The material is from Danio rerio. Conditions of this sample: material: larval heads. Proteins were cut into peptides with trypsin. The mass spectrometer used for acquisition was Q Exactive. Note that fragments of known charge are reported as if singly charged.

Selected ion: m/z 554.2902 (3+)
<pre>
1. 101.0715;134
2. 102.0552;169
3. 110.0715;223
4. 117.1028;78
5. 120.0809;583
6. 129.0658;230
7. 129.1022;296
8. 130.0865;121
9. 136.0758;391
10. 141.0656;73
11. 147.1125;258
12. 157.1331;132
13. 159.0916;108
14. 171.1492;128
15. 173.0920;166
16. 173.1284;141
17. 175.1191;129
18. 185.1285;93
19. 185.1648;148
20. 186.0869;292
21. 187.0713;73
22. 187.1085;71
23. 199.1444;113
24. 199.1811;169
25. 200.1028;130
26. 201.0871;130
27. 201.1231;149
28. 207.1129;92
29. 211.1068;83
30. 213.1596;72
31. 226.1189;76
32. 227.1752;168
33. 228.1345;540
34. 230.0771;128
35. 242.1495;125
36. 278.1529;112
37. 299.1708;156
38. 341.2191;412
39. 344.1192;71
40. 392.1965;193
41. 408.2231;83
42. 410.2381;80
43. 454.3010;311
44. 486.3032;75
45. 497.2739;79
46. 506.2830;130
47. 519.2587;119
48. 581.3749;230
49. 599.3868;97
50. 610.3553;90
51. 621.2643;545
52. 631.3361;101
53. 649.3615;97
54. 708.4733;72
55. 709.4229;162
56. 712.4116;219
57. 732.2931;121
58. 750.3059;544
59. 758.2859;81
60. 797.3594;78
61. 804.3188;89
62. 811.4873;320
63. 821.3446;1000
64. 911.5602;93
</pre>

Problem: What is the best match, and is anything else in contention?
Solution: VQLIVSSIAENDNMK
Chance of being right: 0.99

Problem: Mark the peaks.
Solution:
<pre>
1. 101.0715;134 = imm Q
2. 102.0552;169 = imm E
3. 110.0715;223 = none
4. 117.1028;78 = none
5. 120.0809;583 = none
6. 129.0658;230 = none
7. 129.1022;296 = y1-18
8. 130.0865;121 = y1-17
9. 136.0758;391 = none
10. 141.0656;73 = none
11. 147.1125;258 = y1
12. 157.1331;132 = none
13. 159.0916;108 = none
14. 171.1492;128 = none
15. 173.0920;166 = none
16. 173.1284;141 = none
17. 175.1191;129 = none
18. 185.1285;93 = none
19. 185.1648;148 = none
20. 186.0869;292 = none
21. 187.0713;73 = none
22. 187.1085;71 = none
23. 199.1444;113 = none
24. 199.1811;169 = none
25. 200.1028;130 = none
26. 201.0871;130 = none
27. 201.1231;149 = none
28. 207.1129;92 = none
29. 211.1068;83 = b2-17
30. 213.1596;72 = none
31. 226.1189;76 = none
32. 227.1752;168 = none
33. 228.1345;540 = b2
34. 230.0771;128 = none
35. 242.1495;125 = none
36. 278.1529;112 = y2
37. 299.1708;156 = none
38. 341.2191;412 = b3
39. 344.1192;71 = int(NDN)
40. 392.1965;193 = y3
41. 408.2231;83 = none
42. 410.2381;80 = none
43. 454.3010;311 = b4
44. 486.3032;75 = none
45. 497.2739;79 = none
46. 506.2830;130 = none
47. 519.2587;119 = none
48. 581.3749;230 = none
49. 599.3868;97 = none
50. 610.3553;90 = none
51. 621.2643;545 = y5
52. 631.3361;101 = none
53. 649.3615;97 = none
54. 708.4733;72 = none
55. 709.4229;162 = b7-18
56. 712.4116;219 = none
57. 732.2931;121 = y6-18
58. 750.3059;544 = y6
59. 758.2859;81 = none
60. 797.3594;78 = none
61. 804.3188;89 = y7-17
62. 811.4873;320 = none
63. 821.3446;1000 = y7
64. 911.5602;93 = b9
</pre>

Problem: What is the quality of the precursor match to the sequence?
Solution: The calculated m/z comes out at 554.2907, for an error of -0.8 ppm.

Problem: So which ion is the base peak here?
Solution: That's y7 at m/z 821.3446, in other words the last 7 residues (AENDNMK), charge 1+.

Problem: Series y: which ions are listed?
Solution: y1, y2, y3, y5, y6 and y7.